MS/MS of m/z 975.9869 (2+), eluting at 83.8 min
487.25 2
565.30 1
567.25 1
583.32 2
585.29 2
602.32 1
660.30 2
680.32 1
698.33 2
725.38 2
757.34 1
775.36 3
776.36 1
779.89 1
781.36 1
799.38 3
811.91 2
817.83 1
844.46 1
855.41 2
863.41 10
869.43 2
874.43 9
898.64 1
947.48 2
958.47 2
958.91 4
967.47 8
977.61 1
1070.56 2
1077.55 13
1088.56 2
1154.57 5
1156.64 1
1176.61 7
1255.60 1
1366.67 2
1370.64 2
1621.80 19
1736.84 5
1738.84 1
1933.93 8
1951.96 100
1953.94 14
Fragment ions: 863.41 -> y8 | 1077.55 -> y10 +TI | 1176.61 -> y11 +V | 1366.67 -> y12 +W(kyn) | 1621.80 -> y15 +PTG | 1736.84 -> y16 +D | 585.29 -> b6 | 775.36 -> b7 +W(kyn) | 874.43 -> b8 +V | 1088.56 -> b10 +TI | 602.32 -> y6-NH3 | 958.47 -> y9-H2O | 757.34 -> b7-H2O | 1070.56 -> b10-H2O | 967.47 -> parent-NH3^2
Top hit: LTDPTGW(kyn)VTIDENTGSIK
P(correct): 40%
Observed mass: 1949.959 Da

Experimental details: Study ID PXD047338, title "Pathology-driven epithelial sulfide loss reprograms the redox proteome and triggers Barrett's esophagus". The sample was taken from Homo sapiens. The study examines protein persulfidation and total proteome changes in esophageal epithelium across healthy squamous, reflux-exposed (GERD) and metaplastic (Barrett's esophagus) tissue from patients. Experimental models altering hydrogen sulfide levels are also used. The sample: material: esophageal biopsy. The peptides result from digestion with trypsin. MS instrument: timsTOF Pro 2.